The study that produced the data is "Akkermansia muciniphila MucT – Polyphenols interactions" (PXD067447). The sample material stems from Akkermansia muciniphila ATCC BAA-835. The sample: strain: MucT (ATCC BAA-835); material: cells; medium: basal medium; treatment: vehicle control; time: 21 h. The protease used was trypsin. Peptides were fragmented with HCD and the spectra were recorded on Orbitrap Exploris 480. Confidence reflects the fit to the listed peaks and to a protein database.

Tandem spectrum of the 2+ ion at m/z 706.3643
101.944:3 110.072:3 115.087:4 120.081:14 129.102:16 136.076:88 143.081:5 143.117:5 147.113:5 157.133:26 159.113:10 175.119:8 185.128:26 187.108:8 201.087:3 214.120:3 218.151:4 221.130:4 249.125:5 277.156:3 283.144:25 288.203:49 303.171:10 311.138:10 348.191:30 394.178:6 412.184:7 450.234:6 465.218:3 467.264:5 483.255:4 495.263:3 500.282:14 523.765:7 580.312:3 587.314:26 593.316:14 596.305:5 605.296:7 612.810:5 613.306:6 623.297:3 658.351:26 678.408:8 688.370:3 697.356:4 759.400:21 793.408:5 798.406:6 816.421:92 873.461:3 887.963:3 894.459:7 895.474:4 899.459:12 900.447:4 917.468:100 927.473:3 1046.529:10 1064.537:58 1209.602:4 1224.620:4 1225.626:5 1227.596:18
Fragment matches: y1 at 175.119 | y2 at 288.203 | y4 at 500.282 | y5 at 587.314 | y6 at 658.351 | y7 at 759.400 | y8 at 816.421 | y9 at 917.468 | y10 at 1064.537 | y11 at 1227.596 | b2 at 185.128 | b3 at 348.191 | b4 at 495.263 | b5 at 596.305 | y4-NH3 at 483.255 | y8-H2O at 798.406 | y9-H2O at 899.459 | y9-NH3 at 900.447 | y9-H2O++ at 450.234 | y10-H2O at 1046.529 | y10-H2O++ at 523.765 | y11-H2O++ at 605.296 | a2 at 157.133 | a4 at 467.264 | precursor-H2O++ at 697.356 | int. FT-CO at 221.130 | int. FT at 249.125 | int. LY at 277.156 | int. YF-CO at 283.144 | int. YF at 311.138 | int. YFT-H2O at 394.178 | int. YFT at 412.184 | imm(F) at 120.081 | imm(Y) at 136.076
Interpretation: ALYFTGTASPDLR
P(correct): 0.99
Mods: none | Molecular formula: C64H98N16O20 | Explained intensity: 82% | Source protein: Uncharacterized protein (Amuc_1988, B2UNT3) | Position in protein: 67-79 | Residues the ladder does not order: A1-L2, P10-D11